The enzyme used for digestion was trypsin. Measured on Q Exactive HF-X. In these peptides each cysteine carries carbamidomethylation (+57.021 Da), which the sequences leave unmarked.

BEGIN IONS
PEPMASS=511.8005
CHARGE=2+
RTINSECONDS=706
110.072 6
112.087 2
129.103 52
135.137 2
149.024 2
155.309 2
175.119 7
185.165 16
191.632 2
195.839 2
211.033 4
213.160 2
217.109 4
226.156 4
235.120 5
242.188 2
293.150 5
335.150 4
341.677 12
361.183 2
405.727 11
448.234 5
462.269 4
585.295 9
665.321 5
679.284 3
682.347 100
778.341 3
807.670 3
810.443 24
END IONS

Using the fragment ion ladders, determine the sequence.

The precursor, m/z 511.8005 with charge state 2+, has neutral mass 1021.586 Da.

Series: y; read from: C-terminus; start: water plus a proton (19.018):
y1 175.119: +156.101 = R
y2 335.150: +160.031 = C(+57.02)
y3 448.234: +113.084 = L/I
y4 585.295: +137.061 = H
y5 682.347: +97.052 = P
y6 810.443: +128.096 = K
From the last y ion to the intact peptide (MH+): 212.15 = maybe L/I + V; order not shown

Result: [gap 212.15]KPHLCR, incomplete where a mass is shown. Any L could be I.

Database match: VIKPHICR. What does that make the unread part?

VI accounts for the 212.15 gap (calc. 212.152).
Peptide mass: 1021.586 Da (calculated).

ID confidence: very high, 99%
Annotation:
y1+	175.12
y2+	335.15
y3+	448.23
y4+	585.30
y4++	293.15
y5+	682.35
y5++	341.68
y6+	810.44
y6++	405.73
y7++	462.27
b2+	213.16
y5-NH3+	665.32
a2+	185.17
internal KP	226.16
internal PH	235.12
internal IK	242.19
immonium H	110.07
immonium R-NH3	112.09